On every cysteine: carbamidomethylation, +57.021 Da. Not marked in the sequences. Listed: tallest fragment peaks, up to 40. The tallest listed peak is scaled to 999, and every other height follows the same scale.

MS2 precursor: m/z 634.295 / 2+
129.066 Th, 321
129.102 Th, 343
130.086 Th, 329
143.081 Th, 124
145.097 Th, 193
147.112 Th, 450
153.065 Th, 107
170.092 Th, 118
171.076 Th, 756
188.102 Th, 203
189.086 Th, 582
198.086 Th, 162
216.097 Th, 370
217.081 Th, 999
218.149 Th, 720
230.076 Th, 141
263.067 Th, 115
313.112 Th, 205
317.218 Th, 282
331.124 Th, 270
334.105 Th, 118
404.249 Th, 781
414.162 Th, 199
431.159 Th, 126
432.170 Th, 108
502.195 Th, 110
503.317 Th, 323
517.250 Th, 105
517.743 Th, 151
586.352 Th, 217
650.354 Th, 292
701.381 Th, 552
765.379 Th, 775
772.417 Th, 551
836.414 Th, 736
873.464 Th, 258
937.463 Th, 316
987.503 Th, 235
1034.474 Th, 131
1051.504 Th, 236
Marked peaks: y1-H2O at 129.10 | y1-NH3 at 130.09 | y1 at 147.11 | internal NT-CO at 188.10 | a2 at 189.09 | internal NT-H2O at 198.09 | internal NT at 216.10 | b2 at 217.08 | y2 at 218.15 | internal DN at 230.08 | internal DM(+15.99) at 263.07 | b3-H2O at 313.11 | y3 at 317.22 | b3 at 331.12 | internal ADM(+15.99) at 334.11 | y4 at 404.25 | b4-H2O at 414.16 | b4 at 432.17 | y5 at 503.32 | y10-H2O^2+ at 517.25 | y10-NH3^2+ at 517.74 | y6-CH4SO at 586.35 | y6 at 650.35 | y7-CH4SO at 701.38 | y7 at 765.38 | y8-CH4SO at 772.42 | y8 at 836.41 | y9-CH4SO at 873.46 | y9 at 937.46 | y10-CH4SO at 987.50 | y10-NH3 at 1034.47 | y10 at 1051.50
Hits:
1. TDNTADM(+15.99)VSVAK 99%
Mods: oxidation on M7; Elemental formula: C50H86N14O22S; Share of listed intensity explained: 86%; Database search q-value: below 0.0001; Protein: GPR139 (MEDL_64786, A0A8S3VDY2); Taxon: Mytilus edulis; Neutral mass: 1266.575 Da; Order taken from the database: T1-D2

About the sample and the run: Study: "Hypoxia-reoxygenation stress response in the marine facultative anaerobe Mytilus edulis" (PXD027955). The sample analysed here came from Mytilus edulis. Sample conditions: material: digestive gland mitochondria; extract: phosphoprotein enrichment; treatment: normoxic control. The proteins underwent trypsin digestion. Measured on Q Exactive.